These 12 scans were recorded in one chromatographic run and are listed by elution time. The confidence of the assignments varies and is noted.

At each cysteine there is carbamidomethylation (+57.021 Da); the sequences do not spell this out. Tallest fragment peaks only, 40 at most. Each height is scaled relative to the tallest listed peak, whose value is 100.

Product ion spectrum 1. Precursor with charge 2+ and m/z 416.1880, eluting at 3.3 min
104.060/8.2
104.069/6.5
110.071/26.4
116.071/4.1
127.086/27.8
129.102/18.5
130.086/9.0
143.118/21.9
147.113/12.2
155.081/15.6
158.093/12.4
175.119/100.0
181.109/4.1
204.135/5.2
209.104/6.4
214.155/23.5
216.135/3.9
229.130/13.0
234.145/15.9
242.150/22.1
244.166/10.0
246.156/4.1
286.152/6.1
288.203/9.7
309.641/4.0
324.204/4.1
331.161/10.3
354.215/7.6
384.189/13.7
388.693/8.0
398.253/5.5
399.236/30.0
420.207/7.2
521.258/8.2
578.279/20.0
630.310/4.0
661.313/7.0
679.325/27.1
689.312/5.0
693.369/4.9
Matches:
1) HDDVM(ox)AK, toss-up, 60%
2) HDSTGEGK picked at isotope +1, long shot, 5%
3) none of these, long shot, 35%
More than one sequence is compatible with the scan.
Interpreted peaks under the best match: H immonium 110.071 | y(1)-18 129.102 | y(1)-17 130.086 | y(1) 147.113 | parent-64^2 384.189 | y(6)-64 630.310

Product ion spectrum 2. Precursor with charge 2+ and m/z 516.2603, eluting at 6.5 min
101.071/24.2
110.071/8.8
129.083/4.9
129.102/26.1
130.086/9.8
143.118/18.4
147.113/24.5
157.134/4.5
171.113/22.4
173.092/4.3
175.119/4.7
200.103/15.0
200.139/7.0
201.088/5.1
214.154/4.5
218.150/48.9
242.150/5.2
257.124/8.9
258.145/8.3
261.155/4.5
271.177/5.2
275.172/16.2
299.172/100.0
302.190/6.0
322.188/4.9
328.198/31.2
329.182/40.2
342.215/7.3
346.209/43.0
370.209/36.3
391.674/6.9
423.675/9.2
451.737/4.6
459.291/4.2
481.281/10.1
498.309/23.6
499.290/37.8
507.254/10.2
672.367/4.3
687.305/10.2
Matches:
1) ERADGTGPTK, very likely, 90%
Cleavages seen: 3 of 9
Source protein: Wolframin (WFS1, O76024)
Interpreted peaks: y(1)-18 129.102 | y(1)-17 130.086 | y(1) 147.113 | y(9)^2 451.737 | parent-18^2 507.254 | b(7) 687.305

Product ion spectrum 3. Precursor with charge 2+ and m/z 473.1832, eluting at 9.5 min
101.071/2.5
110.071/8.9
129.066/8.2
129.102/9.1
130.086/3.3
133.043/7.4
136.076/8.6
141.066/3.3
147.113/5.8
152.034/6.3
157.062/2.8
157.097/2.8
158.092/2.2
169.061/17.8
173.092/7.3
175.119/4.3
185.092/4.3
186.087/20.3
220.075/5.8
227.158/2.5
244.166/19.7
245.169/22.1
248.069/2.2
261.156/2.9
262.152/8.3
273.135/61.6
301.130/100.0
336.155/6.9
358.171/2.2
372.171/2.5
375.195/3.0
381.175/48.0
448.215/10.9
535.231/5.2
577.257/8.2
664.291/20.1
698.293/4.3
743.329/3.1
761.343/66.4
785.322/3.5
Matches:
1) CSYCNNK, very likely, 90%
Cleavages seen: 6 of 6
Interpreted peaks: y(1)-18 129.102 | y(1)-17 130.086 | a(1) 133.043 | Y immonium 136.076 | y(1) 147.113 | a(2) 220.075 | b(2) 248.069 | y(2) 261.156 | y(3)-17 358.171 | y(3) 375.195 | y(4) 535.231 | y(5) 698.293 | y(6) 785.322

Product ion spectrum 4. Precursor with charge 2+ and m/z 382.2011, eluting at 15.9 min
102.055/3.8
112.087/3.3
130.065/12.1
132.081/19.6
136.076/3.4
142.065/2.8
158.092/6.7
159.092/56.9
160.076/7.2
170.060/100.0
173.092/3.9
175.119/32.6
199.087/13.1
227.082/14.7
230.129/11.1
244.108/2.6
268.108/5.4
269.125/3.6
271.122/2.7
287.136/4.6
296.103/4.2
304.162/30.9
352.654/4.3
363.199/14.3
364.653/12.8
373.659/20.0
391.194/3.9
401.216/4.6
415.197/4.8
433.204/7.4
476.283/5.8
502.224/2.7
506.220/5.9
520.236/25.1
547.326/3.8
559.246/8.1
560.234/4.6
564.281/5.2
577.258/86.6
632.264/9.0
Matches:
1) ESALSTR, very likely, 90%
Cleavages seen: 4 of 6
Interpreted peaks: a(1) 102.055 | R-17 immonium 112.087 | y(1)-17 158.092 | y(1) 175.119 | y(4)-17^2 230.129 | y(3) 363.199 | y(4) 476.283 | y(5) 547.326

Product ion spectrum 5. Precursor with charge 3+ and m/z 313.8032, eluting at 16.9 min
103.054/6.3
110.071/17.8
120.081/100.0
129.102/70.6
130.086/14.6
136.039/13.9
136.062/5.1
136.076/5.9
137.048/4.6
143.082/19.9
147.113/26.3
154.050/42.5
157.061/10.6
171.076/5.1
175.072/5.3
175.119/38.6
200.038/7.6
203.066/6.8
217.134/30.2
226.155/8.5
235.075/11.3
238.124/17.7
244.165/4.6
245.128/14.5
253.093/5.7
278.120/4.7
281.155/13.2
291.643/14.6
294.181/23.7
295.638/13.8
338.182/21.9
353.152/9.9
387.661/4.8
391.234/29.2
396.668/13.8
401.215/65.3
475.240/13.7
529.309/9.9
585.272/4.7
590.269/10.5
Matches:
1) FSDDHYR, near certain, 99%
Cleavages seen: 6 of 6
Source protein: NAD(P) transhydrogenase, mitochondrial (NNT, Q13423)
Interpreted peaks: H immonium 110.071 | F immonium 120.081 | Y immonium 136.076 | y(1) 175.119 | y(3)^2 238.124 | y(4)^2 295.638 | y(2) 338.182 | y(5)^2 353.152 | y(6)-18^2 387.661 | y(6)^2 396.668 | y(3) 475.240 | y(4) 590.269

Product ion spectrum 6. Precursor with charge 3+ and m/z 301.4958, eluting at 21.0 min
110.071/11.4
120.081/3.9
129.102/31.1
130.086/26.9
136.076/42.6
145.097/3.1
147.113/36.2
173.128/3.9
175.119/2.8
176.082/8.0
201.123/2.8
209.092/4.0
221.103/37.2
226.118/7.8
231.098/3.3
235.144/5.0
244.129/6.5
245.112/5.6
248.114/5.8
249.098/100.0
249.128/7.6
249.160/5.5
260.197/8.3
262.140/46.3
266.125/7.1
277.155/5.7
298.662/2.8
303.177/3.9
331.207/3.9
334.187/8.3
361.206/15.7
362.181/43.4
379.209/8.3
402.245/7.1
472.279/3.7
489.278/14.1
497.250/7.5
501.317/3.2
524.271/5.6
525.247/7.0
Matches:
1) QHLYVDK, near certain, 99%
Cleavages seen: 5 of 6
Source protein: Succinate--CoA ligase [ADP/GDP-forming] subunit alpha, mitochondrial (SUCLG1, P53597)
Interpreted peaks: H immonium 110.071 | y(1)-18 129.102 | y(1)-17 130.086 | Y immonium 136.076 | y(1) 147.113 | y(2)-18 244.129 | y(2)-17 245.112 | b(2)-18 248.114 | b(2)-17 249.098 | int LY-28 249.160 | y(2) 262.140 | b(2) 266.125 | int LY 277.155 | y(3) 361.206 | b(3)-17 362.181 | b(3) 379.209 | y(4) 524.271 | b(4)-17 525.247

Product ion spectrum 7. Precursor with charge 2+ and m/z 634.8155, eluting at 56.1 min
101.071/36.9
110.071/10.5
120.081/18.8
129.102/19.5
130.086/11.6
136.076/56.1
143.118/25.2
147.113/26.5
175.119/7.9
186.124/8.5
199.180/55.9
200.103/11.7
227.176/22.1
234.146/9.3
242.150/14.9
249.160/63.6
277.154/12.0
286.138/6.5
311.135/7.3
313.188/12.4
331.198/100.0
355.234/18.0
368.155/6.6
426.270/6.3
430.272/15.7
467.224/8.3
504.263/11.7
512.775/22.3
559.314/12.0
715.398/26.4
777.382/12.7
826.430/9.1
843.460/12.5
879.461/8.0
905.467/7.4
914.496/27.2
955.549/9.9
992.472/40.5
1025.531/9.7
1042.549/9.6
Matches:
1) YISQCIDEIK, very likely, 90%
Cleavages seen: 4 of 9
Interpreted peaks: Q immonium 101.071 | y(1)-18 129.102 | y(1)-17 130.086 | Y immonium 136.076 | y(1) 147.113 | a(2) 249.160 | b(2) 277.154 | y(4) 504.263 | y(6) 777.382 | y(8) 992.472
Looks chimeric with: LLQAQGVEVPSK [z=2] - b(2) 227.176 | y(2) 234.146 | y(3) 331.198 | b(3) 355.234 | b(4) 426.270 | y(7) 715.398 | y(8) 843.460 | y(9) 914.496 | y(10) 1042.549

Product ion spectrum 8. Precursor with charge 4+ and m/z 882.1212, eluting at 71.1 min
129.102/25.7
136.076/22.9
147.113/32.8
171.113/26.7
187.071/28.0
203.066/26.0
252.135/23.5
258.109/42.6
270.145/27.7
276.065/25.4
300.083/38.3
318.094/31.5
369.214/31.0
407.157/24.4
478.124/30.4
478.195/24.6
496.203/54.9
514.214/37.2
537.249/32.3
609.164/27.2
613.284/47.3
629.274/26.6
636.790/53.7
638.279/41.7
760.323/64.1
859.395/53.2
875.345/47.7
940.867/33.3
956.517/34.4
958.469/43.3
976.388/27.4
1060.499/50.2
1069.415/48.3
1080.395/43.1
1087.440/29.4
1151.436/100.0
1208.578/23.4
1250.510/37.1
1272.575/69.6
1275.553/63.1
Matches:
1) IEHTYTGGVDSDLGEAMSDCDPDGPLM(ox)CHTTK, very likely, 90%
Cleavages seen: 11 of 31
Interpreted peaks: y(1)-18 129.102 | Y immonium 136.076 | y(1) 147.113 | int LG 171.113 | int GE 187.071 | int DS 203.066 | int GEA 258.109 | int DC 276.065 | int DSD-18 300.083 | int DSD 318.094 | int SDCD 478.124 | b(10)^2 537.249 | y(5)-17 629.274 | y(11)^2 636.790 | b(12)^2 638.279 | b(8) 859.395 | y(15)^2 875.345 | y(16)^2 940.867 | b(9) 958.469 | y(17)^2 976.388 | y(9) 1060.499 | y(19)^2 1069.415 | y(11)-64 1208.578 | y(11) 1272.575 | b(12) 1275.553

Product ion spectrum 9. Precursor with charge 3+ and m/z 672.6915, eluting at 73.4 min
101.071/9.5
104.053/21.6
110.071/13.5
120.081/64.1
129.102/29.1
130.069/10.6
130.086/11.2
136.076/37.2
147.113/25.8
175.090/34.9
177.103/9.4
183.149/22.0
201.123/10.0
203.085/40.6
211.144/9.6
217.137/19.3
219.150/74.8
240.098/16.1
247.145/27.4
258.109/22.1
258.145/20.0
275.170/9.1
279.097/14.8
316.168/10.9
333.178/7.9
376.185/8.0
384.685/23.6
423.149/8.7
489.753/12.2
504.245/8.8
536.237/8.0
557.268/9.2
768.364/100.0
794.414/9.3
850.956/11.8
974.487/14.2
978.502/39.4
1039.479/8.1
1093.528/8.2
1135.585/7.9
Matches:
1) MAIITTHLQYQQEAIQK, very likely, 90%
Cleavages seen: 6 of 16
Interpreted peaks: Q immonium 101.071 | M immonium 104.053 | H immonium 110.071 | y(1)-18 129.102 | y(1)-17 130.086 | Y immonium 136.076 | y(1) 147.113 | a(2) 175.090 | b(2) 203.085 | y(2)-17 258.145 | y(2) 275.170 | b(3) 316.168 | y(13)^2 794.414 | y(14)^2 850.956 | y(9) 1135.585

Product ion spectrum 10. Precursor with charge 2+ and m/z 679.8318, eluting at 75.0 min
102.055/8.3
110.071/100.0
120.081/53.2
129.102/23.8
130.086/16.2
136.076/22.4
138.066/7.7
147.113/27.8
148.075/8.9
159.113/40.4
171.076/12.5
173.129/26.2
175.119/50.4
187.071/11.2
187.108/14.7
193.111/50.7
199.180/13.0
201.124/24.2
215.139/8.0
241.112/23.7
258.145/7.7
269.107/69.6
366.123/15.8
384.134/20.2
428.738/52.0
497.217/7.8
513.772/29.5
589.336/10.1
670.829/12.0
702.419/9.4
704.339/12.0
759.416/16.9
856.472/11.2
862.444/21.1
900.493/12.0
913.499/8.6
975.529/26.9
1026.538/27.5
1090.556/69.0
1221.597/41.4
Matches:
1) HMDLCLTVVDR, near certain, 99%
Cleavages seen: 7 of 10
Interpreted peaks: H immonium 110.071 | int TV-28 173.129 | y(1) 175.119 | int TV 201.124 | int LT 215.139 | a(2) 241.112 | b(2) 269.107 | b(3)-18 366.123 | b(3) 384.134 | b(4) 497.217 | y(5) 589.336 | parent-18^2 670.829 | y(6) 702.419 | y(7) 862.444 | y(8) 975.529 | y(9) 1090.556 | y(10) 1221.597

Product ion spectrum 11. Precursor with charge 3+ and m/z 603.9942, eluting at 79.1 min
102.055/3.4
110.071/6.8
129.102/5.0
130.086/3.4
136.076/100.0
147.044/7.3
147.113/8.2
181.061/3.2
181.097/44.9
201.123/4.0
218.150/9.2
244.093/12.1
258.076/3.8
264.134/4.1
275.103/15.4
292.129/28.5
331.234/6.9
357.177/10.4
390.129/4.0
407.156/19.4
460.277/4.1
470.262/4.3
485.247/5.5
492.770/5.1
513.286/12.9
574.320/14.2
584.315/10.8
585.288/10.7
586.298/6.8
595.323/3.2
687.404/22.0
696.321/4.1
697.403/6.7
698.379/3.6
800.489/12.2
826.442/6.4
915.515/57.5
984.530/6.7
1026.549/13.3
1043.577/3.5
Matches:
1) RAAGEVLEPANLLAEEK, very likely, 90%
Cleavages seen: 5 of 16
Source protein: V-type proton ATPase subunit D (ATP6V1D, Q9Y5K8)
Interpreted peaks: E immonium 102.055 | y(1)-18 129.102 | y(1)-17 130.086 | y(1) 147.113 | b(5) 485.247 | y(9)^2 492.770 | b(6) 584.315 | b(7) 697.403 | b(8) 826.442 | y(9) 984.530

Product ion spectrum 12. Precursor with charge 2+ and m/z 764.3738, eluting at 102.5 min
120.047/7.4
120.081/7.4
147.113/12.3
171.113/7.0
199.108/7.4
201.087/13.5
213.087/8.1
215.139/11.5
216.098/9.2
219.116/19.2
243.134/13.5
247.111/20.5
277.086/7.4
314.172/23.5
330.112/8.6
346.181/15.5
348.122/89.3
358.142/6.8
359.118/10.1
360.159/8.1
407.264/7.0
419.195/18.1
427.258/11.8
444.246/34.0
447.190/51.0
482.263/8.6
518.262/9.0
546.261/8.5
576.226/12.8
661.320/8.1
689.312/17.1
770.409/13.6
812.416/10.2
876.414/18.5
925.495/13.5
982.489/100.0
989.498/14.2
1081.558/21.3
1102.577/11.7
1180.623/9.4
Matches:
1) AEM(ox)VVPDFSELFK, near certain, 99%
Cleavages seen: 7 of 12
Interpreted peaks: F immonium 120.081 | y(1) 147.113 | b(2) 201.087 | int PD 213.087 | int M(ox)V-28 219.116 | int M(ox)V 247.111 | int EM(ox) 277.086 | b(3)-18 330.112 | int M(ox)VV 346.181 | b(3) 348.122 | y(3) 407.264 | a(4) 419.195 | b(4) 447.190 | b(5)-64 482.263 | a(5) 518.262 | b(5) 546.261 | int PDFSEL 689.312 | y(6) 770.409 | y(8) 982.489 | y(9) 1081.558 | y(10) 1180.623
Looks chimeric with: ELAILLGM(ox)LDPAEK [z=2] - b(2) 243.134 | b(3) 314.172 | b(4) 427.258 | y(4) 444.246 | y(8) 876.414 | y(9) 989.498 | y(10) 1102.577

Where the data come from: Species in the dataset: Homo sapiens and Mus musculus. Conditions of this sample: material: pancreatic islets. Enzymatic digestion was performed using trypsin. Fragmentation: HCD; instrument: Q Exactive.